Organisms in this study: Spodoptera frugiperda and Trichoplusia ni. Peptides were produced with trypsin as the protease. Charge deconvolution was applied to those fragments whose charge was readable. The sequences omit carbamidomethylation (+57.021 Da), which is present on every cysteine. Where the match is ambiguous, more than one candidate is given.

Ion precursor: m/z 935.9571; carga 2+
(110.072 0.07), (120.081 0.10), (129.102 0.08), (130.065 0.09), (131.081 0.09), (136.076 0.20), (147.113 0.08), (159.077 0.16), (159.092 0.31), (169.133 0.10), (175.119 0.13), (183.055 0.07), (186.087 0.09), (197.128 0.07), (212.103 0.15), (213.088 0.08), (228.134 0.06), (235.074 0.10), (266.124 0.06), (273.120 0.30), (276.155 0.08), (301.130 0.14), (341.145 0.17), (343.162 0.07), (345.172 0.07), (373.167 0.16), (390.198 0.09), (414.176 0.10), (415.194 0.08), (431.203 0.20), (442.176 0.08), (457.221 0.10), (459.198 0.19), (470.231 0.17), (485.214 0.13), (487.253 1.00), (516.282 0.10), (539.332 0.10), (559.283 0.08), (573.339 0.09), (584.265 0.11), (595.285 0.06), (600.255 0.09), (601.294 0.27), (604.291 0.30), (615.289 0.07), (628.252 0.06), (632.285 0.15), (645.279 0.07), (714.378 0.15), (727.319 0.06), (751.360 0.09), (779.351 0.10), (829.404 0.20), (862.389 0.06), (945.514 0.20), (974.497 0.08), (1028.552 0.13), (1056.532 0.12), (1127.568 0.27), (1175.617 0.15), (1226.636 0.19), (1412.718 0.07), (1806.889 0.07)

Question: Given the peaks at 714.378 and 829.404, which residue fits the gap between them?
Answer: With a residue mass of 115.027, aspartate (D) matches the gap of 115.026.

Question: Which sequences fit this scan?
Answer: {"SANWWVANIDLNPNEK": "99%"}

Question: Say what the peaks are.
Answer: 129.102 = y(1)-H2O, 131.081 = a(2), 147.113 = y(1), 159.077 = b(2), 159.092 = imm(W), 186.087 = int(AN), 212.103 = int(NP), 228.134 = int(NI), 273.120 = b(3), 276.155 = y(2), 301.130 = int(NW), 341.145 = int(PNE), 343.162 = int(NID), 345.172 = int(WW-CO), 373.167 = int(WW), 390.198 = y(3), 431.203 = a(4), 442.176 = b(4)-NH3, 459.198 = b(4), 487.253 = y(4), 584.265 = y(5)-NH3, 601.294 = y(5), 628.252 = b(5)-NH3, 645.279 = b(5), 714.378 = y(6), 727.319 = b(6)-NH3, 829.404 = y(7), 1056.532 = y(9), 1127.568 = y(10), 1226.636 = y(11), 1412.718 = y(12)

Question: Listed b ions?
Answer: b2, b3, b4 and b5.

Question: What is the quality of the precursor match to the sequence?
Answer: The error is -0.7 ppm, given a calculated m/z of 935.9578.